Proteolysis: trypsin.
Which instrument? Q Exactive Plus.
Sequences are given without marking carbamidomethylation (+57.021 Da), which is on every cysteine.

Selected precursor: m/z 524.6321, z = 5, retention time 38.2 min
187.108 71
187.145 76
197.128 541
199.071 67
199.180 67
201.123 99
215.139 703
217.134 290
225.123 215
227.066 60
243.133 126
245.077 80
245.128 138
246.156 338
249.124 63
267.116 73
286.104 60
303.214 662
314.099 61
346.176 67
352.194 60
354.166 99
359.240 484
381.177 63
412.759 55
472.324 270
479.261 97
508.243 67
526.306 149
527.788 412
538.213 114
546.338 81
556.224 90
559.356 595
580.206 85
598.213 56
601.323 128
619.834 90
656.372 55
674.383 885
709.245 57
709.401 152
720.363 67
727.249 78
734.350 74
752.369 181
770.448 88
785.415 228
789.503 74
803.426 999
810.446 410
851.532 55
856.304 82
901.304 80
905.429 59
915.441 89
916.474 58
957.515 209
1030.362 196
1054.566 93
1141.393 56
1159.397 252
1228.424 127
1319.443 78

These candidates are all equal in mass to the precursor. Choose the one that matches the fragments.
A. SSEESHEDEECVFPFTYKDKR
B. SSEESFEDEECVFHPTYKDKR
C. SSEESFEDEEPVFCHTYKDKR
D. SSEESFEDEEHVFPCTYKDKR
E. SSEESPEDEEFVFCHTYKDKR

A

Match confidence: almost certain
Assignments: 286.10: b3-H2O+, 303.21: y2+, 346.18: int(PFT), 352.19: y8+++, 479.26: y7++, 508.24: int(TYKD), 527.79: y8++, 546.34: y4+, 580.21: b10++, 601.32: y9++, 709.40: y5+, 810.45: y6+, 957.52: y7+, 1030.36: b9+, 1054.57: y8+, 1141.39: b10-H2O+, 1159.40: b10+, 1319.44: b11+